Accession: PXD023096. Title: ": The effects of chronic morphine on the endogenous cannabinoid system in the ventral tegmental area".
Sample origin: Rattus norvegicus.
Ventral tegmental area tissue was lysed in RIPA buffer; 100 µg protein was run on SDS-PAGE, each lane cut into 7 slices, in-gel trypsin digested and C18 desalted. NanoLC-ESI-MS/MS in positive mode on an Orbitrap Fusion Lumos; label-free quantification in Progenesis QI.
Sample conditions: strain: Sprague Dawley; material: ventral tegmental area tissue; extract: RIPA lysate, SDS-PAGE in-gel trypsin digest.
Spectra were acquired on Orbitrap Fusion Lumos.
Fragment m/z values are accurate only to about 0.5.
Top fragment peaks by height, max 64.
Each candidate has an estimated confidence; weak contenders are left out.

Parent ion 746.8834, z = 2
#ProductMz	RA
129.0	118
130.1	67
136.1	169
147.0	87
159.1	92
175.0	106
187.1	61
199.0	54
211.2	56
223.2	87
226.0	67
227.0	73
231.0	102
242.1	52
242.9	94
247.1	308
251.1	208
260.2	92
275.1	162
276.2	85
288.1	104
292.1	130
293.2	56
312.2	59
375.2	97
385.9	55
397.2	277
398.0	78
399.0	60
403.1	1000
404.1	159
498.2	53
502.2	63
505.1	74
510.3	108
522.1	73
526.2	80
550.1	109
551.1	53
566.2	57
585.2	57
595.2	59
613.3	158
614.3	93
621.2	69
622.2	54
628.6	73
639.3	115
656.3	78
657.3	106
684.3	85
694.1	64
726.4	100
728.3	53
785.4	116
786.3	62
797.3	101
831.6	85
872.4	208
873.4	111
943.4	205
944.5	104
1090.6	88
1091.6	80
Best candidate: [-17.0265]-QYQFASGAFLHIK
Certainty: confident
Chemical formula: C72H101N17O18
Precursor error: +0.8 ppm
Protein match: Programmed cell death 6-interacting protein (Pdcd6ip, Q9QZA2)
Location: 152-164
Protein's organism: Rattus norvegicus
Measured neutral mass: 1491.752 Da
Residues whose order the peaks leave open: Q1-Y2
Explained peaks:
403.1: b3
247.1: a2
397.2: y3
872.4: y8
943.4: y9
136.1: immonium Y
275.1: b2
404.1: b3+i
129.0: y1-H2O
785.4: y7
639.3: y5-H2O
873.4: y8+i
550.1: b4
510.3: y4
657.3: y5
944.5: y9+i
375.2: a3
260.2: y2
1090.6: y10
147.0: y1
522.1: a4
621.2: b5
786.3: y7+i
728.3: y6
551.1: b4+i
242.1: y2-H2O